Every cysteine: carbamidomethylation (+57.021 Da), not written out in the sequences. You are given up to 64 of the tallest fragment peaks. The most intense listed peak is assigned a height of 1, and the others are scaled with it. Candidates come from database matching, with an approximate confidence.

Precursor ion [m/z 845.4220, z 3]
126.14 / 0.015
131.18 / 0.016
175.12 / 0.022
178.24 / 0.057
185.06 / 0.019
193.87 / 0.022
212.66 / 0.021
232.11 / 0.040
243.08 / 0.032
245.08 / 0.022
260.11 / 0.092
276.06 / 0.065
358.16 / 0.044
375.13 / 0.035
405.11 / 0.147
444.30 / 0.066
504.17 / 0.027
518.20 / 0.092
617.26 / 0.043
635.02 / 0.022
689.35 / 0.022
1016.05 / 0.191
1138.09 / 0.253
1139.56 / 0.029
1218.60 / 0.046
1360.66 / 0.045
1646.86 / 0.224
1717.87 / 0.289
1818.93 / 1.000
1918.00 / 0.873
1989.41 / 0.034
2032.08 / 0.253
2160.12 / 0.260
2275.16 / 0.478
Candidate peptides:
- VCDELVTAGLVSAEGNTTTGDLRR - probable, 90%
Mods: only the fixed ones; Chemical formula: C103H176N32O40S; Error: -0.0 ppm; Matched intensity: 88%; Cleavages seen: 10 of 23; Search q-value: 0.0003; Precursor neutral mass: 2533.244 Da; Order not fixed by the main ion series: V1-C2, G9-V11, S12-D21, L22-R23
Ions assigned:
126.14 / 0.015 "unassigned"
131.18 / 0.016 "unassigned"
175.12 / 0.022 "y1"
178.24 / 0.057 "unassigned"
185.06 / 0.019 "unassigned"
193.87 / 0.022 "unassigned"
212.66 / 0.021 "unassigned"
232.11 / 0.040 "a2"
243.08 / 0.032 "unassigned"
245.08 / 0.022 "DE internal"
260.11 / 0.092 "b2"
276.06 / 0.065 "unassigned"
358.16 / 0.044 "DEL internal"
375.13 / 0.035 "b3"
405.11 / 0.147 "CDE internal"
444.30 / 0.066 "y3"
504.17 / 0.027 "b4"
518.20 / 0.092 "CDEL internal"
617.26 / 0.043 "b5"
635.02 / 0.022 "unassigned"
689.35 / 0.022 "y13++"
1016.05 / 0.191 "y20++"
1138.09 / 0.253 "y22++"
1139.56 / 0.029 "b11-H2O"
1218.60 / 0.046 "unassigned"
1360.66 / 0.045 "y13-NH3"
1646.86 / 0.224 "y16"
1717.87 / 0.289 "y17"
1818.93 / 1.000 "y18"
1918.00 / 0.873 "y19"
1989.41 / 0.034 "unassigned"
2032.08 / 0.253 "unassigned"
2160.12 / 0.260 "y21"
2275.16 / 0.478 "y22"

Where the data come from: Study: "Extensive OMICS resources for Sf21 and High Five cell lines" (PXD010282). Organisms in this study: Spodoptera frugiperda and Trichoplusia ni. Conditions of this sample: strain: High Five; material: cells; extract: tryptic peptides, high pH reversed-phase prefractionated; method: MaxQuant Andromeda peak list, HCD FTMS. Proteins were cut into peptides with trypsin. Charge deconvolution was applied to those fragments whose charge was readable.